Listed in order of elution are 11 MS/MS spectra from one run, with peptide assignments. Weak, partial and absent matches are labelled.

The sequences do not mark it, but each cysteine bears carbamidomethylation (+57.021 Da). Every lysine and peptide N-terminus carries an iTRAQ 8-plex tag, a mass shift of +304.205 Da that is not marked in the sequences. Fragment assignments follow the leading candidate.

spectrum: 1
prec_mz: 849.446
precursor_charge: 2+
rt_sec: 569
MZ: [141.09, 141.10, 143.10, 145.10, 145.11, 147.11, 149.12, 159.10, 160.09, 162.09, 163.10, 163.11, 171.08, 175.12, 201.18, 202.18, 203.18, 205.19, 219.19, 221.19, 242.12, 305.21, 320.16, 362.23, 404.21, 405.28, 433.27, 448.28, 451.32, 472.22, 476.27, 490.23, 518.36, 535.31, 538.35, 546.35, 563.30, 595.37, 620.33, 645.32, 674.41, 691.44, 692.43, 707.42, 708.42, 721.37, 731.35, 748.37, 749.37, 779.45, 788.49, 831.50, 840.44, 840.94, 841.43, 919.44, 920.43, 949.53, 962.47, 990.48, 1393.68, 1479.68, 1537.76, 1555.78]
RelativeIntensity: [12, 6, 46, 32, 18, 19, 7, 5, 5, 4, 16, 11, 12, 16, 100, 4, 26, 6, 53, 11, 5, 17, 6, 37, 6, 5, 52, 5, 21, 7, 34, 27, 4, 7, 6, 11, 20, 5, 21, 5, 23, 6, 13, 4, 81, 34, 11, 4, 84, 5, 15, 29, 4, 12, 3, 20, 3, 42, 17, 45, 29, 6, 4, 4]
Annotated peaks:
451.32 y1 +K
538.35 y2 +S
595.37 y3 +G
708.42 y4 +P[Oxidation]
779.45 y5 +A
949.53 y7 +P[Oxidation]G
362.23 b1 +G
476.27 b2 +N
563.30 b3 +S
620.33 b4 +G
749.37 b5 +E
919.44 b7 +P[Oxidation]G
990.48 b8 +A
448.28 a2
535.31 a3
721.37 a5
840.44 prec-H2O^2
840.94 prec-NH3^2
242.12 int. P[Oxidation]GA
305.21 whole tag
Likeliest peptide: GNSGEP[Oxidation]GAP[Oxidation]GSK (moderate)

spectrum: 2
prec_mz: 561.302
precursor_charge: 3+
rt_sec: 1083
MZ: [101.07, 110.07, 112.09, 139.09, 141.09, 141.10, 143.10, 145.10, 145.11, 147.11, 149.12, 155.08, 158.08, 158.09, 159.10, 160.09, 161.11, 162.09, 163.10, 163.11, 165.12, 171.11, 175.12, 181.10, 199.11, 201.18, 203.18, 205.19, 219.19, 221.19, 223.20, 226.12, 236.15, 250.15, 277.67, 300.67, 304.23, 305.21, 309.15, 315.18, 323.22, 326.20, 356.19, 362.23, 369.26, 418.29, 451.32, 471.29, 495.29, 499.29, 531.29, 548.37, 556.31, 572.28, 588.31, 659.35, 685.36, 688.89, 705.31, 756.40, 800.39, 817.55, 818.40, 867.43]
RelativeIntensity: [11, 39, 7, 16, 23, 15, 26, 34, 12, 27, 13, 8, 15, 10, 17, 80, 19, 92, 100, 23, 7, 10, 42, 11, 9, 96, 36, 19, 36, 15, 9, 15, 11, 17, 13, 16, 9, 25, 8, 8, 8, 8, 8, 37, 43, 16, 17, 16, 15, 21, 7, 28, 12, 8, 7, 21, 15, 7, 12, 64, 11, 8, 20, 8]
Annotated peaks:
175.12 y1 +R
531.29 y4 +LNQ[Deamidated]
659.35 y6 +GA
756.40 y7 +P
362.23 b1 +G
499.29 b2 +H
250.15 b2^2
300.67 b3^2 +T
158.09 y1-NH3
867.43 y8-NH3
471.29 a2
226.12 int. PGA
356.19 int. GALN
101.07 imm(Q)
110.07 imm(H)
112.09 imm(R-NH3)
305.21 whole tag
Likeliest peptide: GHTPTQPGALNQ[Deamidated]R (strong) or GHTPTQPGALN[Deamidated]QR (very weak)
Formula: C64[13C]7H116N23[15N]O23
Explained intensity: 26%

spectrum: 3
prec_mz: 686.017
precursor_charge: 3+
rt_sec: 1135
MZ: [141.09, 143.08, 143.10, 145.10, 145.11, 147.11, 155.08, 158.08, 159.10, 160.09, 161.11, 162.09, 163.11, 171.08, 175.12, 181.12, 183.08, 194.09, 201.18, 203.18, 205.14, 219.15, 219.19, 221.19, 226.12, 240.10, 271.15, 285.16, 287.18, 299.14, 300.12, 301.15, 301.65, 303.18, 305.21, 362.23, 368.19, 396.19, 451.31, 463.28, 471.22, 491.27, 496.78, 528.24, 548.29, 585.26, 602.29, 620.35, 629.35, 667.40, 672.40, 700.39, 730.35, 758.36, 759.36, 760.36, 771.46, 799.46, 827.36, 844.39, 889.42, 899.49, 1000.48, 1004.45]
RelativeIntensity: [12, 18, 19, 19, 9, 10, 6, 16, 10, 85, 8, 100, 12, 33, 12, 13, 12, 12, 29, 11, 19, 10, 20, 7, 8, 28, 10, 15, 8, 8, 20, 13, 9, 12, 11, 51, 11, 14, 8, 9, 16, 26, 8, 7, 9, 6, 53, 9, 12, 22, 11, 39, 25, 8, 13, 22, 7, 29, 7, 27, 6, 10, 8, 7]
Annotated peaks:
175.12 y1 +R
303.18 y3 +AG
602.29 y6 +P[Oxidation]GE
301.65 y6^2
730.35 y8 +GA
844.39 y9 +N
1000.48 y11 +GV
362.23 b1 +G
629.35 b4 +PP[Oxidation]G
700.39 b5 +A
799.46 b6 +V
585.26 y6-NH3
827.36 y9-NH3
672.40 a5
285.16 int. GAVG
299.14 int. GAP[Oxidation]G
300.12 int. P[Oxidation]GE
Likeliest peptide: GPP[Oxidation]GAVGSP[Oxidation]GVNGAP[Oxidation]GEAGR (moderate)

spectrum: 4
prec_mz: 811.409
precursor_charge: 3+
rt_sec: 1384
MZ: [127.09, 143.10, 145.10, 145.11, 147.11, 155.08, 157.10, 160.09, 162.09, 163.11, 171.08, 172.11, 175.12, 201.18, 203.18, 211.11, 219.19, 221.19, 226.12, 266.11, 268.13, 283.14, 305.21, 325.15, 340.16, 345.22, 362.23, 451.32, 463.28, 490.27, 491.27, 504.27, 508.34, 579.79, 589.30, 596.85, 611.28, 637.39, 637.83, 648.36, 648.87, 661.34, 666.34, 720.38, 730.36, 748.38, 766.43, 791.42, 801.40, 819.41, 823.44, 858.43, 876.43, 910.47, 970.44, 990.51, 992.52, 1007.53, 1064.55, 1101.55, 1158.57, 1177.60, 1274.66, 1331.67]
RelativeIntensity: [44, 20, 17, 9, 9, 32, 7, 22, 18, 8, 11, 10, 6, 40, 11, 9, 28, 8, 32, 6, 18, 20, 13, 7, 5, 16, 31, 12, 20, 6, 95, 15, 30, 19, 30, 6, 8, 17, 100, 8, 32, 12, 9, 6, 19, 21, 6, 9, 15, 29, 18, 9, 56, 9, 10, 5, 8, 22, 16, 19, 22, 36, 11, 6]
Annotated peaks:
451.32 y1 +K
508.34 y2 +G
766.43 y4 +EE
823.44 y5 +G
910.47 y6 +S
1007.53 y7 +P
504.27 y7^2
1064.55 y8 +G
1177.60 y9 +P[Oxidation]
589.30 y9^2
1274.66 y10 +P
637.83 y10^2
1331.67 y11 +G
666.34 y11^2
730.36 y12^2 +Q
362.23 b1 +G
491.27 b2 +E
661.34 b4 +P[Oxidation]G
748.38 b5 +S
819.41 b6 +A
876.43 b7 +G
1101.55 b9 +PQ
1158.57 b10 +G
990.51 y7-NH3
801.40 b6-H2O
858.43 b7-H2O
463.28 a2
720.38 a5
791.42 a6
127.09 int. GP-CO
155.08 int. GP
171.08 int. P[Oxidation]G
211.11 int. PP[Oxidation]
226.12 int. PQ
268.13 int. GPP[Oxidation]
283.14 int. GPQ
325.15 int. GPP[Oxidation]G
340.16 int. GPQG
305.21 whole tag
Likeliest peptide: GEP[Oxidation]GSAGPQGPP[Oxidation]GPSGEEGK (moderate)

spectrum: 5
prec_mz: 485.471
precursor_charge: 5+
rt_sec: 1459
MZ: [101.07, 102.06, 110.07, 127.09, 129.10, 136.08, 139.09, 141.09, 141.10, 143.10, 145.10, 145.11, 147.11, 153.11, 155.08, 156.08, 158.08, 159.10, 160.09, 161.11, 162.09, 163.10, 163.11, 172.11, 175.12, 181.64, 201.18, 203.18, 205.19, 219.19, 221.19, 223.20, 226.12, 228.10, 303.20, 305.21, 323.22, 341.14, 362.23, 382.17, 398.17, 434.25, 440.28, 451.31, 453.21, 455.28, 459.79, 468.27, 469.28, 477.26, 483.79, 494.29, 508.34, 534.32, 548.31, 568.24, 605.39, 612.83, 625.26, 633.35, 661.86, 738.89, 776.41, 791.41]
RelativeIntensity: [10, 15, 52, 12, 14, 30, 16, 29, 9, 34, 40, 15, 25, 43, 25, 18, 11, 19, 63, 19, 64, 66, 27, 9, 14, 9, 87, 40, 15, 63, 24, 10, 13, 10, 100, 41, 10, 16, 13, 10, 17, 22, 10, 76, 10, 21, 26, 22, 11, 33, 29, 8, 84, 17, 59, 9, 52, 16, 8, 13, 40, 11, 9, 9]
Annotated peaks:
451.31 y1 +K
508.34 y2 +G
605.39 y3 +P
303.20 y3^2
362.23 b1 +G
477.26 b2 +D
455.28 b3^2 +K
483.79 b4^2 +G
548.31 b5^2 +E
633.35 b7^2 +P[Oxidation]G
661.86 b8^2 +G
738.89 b10^2 +PG
226.12 int. PGA
228.10 int. P[Oxidation]GG
341.14 int. PGAD
398.17 int. PGADG
453.21 int. P[Oxidation]GGPGA
102.06 imm(E)
305.21 whole tag
Likeliest peptide: GDKGEP[Oxidation]GGPGADGVPGK (moderate)

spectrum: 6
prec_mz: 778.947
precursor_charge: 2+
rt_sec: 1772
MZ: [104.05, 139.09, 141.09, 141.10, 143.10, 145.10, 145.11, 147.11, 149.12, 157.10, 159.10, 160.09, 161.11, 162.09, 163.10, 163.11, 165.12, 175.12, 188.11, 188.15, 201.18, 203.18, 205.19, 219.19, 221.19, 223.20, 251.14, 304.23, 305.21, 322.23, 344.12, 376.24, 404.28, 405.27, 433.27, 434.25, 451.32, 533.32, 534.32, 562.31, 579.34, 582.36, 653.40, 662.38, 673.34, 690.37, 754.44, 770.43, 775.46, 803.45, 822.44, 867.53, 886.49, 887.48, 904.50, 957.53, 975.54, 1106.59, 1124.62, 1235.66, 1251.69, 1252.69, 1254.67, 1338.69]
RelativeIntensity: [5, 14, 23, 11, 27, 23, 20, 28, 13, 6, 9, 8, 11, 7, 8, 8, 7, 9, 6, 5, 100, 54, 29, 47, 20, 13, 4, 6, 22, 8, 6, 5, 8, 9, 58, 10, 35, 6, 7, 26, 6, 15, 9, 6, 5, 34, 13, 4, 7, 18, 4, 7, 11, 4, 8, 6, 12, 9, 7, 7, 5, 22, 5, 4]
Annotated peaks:
451.32 y1 +K
582.36 y2 +M
653.40 y3 +A
754.44 y4 +T
867.53 y5 +L
1124.62 y7 +Q[Deamidated]Q
433.27 b1 +Q
562.31 b2 +Q[Deamidated]
690.37 b3 +Q
803.45 b4 +L
904.50 b5 +T
975.54 b6 +A
1106.59 b7 +M
673.34 b3-NH3
886.49 b5-H2O
887.48 b5-NH3
957.53 b6-H2O
405.27 a1
534.32 a2
662.38 a3
775.46 a4
770.43 prec-NH3^2
104.05 imm(M)
305.21 whole tag
Likeliest peptide: QQ[Deamidated]QLTAMK (strong)
Formula: C53[13C]14H117N17[15N]2O20S
Explained intensity: 36%

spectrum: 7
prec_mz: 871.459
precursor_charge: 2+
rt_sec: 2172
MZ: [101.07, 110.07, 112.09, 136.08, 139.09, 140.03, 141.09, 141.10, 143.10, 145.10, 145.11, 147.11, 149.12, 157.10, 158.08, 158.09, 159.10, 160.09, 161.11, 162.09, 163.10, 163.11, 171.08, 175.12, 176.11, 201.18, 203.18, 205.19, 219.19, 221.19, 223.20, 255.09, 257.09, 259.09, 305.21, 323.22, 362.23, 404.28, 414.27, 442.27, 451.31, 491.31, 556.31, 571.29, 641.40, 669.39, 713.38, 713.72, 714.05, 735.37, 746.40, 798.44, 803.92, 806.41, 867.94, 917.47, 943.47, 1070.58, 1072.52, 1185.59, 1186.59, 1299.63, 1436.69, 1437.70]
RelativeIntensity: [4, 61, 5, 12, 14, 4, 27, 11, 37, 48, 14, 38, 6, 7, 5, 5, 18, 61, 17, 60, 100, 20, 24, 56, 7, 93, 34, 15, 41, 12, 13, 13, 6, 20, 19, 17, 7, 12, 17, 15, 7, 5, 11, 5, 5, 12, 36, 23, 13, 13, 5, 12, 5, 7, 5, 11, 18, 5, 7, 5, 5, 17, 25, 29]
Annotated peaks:
175.12 y1 +R
735.37 y6
806.41 y7 +A
943.47 y8 +H
1072.52 y9 +E
1185.59 y10 +L
1299.63 y11 +N
442.27 b1 +H
556.31 b2 +N
669.39 b3 +L
798.44 b4 +E
158.09 y1-NH3
571.29 y5-NH3
414.27 a1
641.40 a3
110.07 imm(H)
112.09 imm(R-NH3)
305.21 whole tag
1186.59 y10 13C
Likeliest peptide: HNLEHAFNVAER as its M+1 isotope (very strong)
Formula: C69[13C]7H117N24[15N]O22
Explained intensity: 23%

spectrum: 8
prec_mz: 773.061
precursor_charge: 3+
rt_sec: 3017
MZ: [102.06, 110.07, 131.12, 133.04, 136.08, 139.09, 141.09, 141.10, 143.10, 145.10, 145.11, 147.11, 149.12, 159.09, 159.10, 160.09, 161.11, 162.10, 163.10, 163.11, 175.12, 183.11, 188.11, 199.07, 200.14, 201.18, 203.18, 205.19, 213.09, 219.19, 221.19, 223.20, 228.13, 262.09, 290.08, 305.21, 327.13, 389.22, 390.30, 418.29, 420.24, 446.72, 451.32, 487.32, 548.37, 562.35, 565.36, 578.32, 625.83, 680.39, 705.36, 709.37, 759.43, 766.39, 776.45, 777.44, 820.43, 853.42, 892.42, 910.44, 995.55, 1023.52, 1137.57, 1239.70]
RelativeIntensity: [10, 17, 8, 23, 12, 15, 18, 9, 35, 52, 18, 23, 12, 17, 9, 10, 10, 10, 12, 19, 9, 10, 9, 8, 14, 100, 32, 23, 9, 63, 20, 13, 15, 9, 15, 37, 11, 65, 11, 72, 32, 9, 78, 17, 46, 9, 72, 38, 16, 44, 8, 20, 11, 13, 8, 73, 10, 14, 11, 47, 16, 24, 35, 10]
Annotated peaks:
451.32 y1 +K
565.36 y2 +N
680.39 y3 +N[Deamidated]
777.44 y4 +P
389.22 y4^2
418.29 b1 +L
578.32 b2 +C
709.37 b3 +M
766.39 b4 +G
853.42 b5 +S
910.44 b6 +G
1023.52 b7 +L
1137.57 b8 +N
759.43 y4-H2O
892.42 b6-H2O
390.30 a1
200.14 int. LN-CO
213.09 int. PN[Deamidated]
228.13 int. LN
262.09 int. CE-CO
290.08 int. CE
327.13 int. PN[Deamidated]N
102.06 imm(E)
133.04 imm(C(cam))
305.21 whole tag
Likeliest peptide: LCMGSGLNLCEPN[Deamidated]NK as its M+1 isotope (strong)
Formula: C82[13C]14H162N26[15N]2O31S3
Explained intensity: 50%

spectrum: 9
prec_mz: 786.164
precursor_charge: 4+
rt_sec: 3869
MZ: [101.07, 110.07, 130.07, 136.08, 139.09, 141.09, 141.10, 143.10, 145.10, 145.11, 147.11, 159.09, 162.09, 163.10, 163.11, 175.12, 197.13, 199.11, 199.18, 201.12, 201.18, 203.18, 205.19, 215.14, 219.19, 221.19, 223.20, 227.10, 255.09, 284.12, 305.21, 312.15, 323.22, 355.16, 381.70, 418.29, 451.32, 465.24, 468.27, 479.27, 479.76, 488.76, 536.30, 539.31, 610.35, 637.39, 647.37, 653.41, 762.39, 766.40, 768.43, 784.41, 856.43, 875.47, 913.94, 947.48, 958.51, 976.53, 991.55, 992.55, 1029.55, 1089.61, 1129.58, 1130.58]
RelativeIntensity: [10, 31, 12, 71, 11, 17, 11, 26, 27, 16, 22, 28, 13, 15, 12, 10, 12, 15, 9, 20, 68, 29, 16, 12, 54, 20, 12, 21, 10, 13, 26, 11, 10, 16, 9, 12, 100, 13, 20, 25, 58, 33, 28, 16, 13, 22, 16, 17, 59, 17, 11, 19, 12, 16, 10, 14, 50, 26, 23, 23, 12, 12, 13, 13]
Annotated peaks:
451.32 y1 +K
653.41 y3 +TT
768.43 y4 +D
1029.55 y6 +NF
784.41 y12^2
856.43 y14^2 +GS
913.94 y15^2 +D
479.27 b2 +SS
647.37 b4 +PA
762.39 b5 +D
875.47 b6 +I
976.53 b7 +T
1089.61 b8 +I
958.51 b7-H2O
284.12 int. PAD
110.07 imm(H)
Likeliest peptide: SSPADITILLDGSASVGSHNFDTTK (very strong)
Formula: C122[13C]14H221N35[15N]2O47
Explained intensity: 30%

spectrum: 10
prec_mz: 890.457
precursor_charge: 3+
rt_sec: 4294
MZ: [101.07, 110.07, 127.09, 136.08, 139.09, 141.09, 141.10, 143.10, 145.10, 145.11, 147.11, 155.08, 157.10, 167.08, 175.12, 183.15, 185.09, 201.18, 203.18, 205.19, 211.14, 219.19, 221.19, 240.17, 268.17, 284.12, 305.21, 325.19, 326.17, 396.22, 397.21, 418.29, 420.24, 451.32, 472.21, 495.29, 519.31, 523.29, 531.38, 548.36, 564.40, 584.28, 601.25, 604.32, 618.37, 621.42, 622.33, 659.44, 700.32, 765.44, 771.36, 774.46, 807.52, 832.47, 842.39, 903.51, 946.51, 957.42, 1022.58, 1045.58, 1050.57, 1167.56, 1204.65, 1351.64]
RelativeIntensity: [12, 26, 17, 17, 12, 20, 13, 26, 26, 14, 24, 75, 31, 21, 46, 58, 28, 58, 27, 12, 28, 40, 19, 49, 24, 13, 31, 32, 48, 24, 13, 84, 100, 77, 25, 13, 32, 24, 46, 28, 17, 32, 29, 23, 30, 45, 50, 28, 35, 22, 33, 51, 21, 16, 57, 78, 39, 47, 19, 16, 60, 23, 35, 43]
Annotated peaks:
175.12 y1 +R
472.21 y3 +CH
601.25 y4 +E
700.32 y5 +V
771.36 y6 +A
842.39 y7 +A
957.42 y8 +D
1167.56 y10 +PL
584.28 y10^2
1351.64 y12 +PS
418.29 b1 +L
531.38 b2 +L
659.44 b3 +Q
774.46 b4 +D
903.51 b5 +E
1050.57 b6 +F
1204.65 b8 +PG
1022.58 a6
268.17 int. PGI
326.17 int. PLD
397.21 int. PLDA
101.07 imm(Q)
110.07 imm(H)
Likeliest peptide: LLQDEFPGIPSPLDAAVECHR as its M+1 isotope (very strong)
Formula: C111[13C]7H186N31[15N]O36S
Explained intensity: 41%

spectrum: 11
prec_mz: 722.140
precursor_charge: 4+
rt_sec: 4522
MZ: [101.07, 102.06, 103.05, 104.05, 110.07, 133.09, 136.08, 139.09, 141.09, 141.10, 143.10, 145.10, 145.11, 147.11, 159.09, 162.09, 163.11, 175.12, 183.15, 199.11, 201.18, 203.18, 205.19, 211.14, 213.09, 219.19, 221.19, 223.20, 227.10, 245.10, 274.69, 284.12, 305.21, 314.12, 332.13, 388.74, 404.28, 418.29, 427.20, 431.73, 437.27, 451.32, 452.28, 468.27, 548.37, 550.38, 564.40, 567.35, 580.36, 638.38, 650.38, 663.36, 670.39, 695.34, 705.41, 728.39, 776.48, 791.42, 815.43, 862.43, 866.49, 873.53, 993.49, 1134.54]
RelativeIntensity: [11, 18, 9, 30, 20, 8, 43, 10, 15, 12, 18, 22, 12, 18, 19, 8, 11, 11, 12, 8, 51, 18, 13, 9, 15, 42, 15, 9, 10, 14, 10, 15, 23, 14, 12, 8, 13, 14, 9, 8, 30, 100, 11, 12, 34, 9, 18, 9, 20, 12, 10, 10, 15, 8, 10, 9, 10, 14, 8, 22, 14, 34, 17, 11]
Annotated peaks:
451.32 y1 +K
550.38 y2 +V
776.48 y4 +PE
388.74 y4^2
873.53 y5 +P
437.27 y5^2
663.36 b4
791.42 b6 +AG
993.49 b8 +AM
314.12 int. PM[Oxidation]S-H2O
332.13 int. PM[Oxidation]S
102.06 imm(E)
104.05 imm(M)
305.21 whole tag
Likeliest peptide: GTEAAGAMFLEAIPM[Oxidation]SIPPEVK as its M+2 isotope (weak) or GTEAAGAMFLEAIP[Oxidation]MSIPPEVK as its M+2 isotope (very weak)

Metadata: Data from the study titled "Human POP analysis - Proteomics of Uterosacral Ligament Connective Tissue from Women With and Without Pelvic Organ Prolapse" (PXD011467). Source species: Homo sapiens. The sample: material: uterosacral ligament connective tissue. The enzyme used for digestion was trypsin. Acquisition instrument: Q Exactive.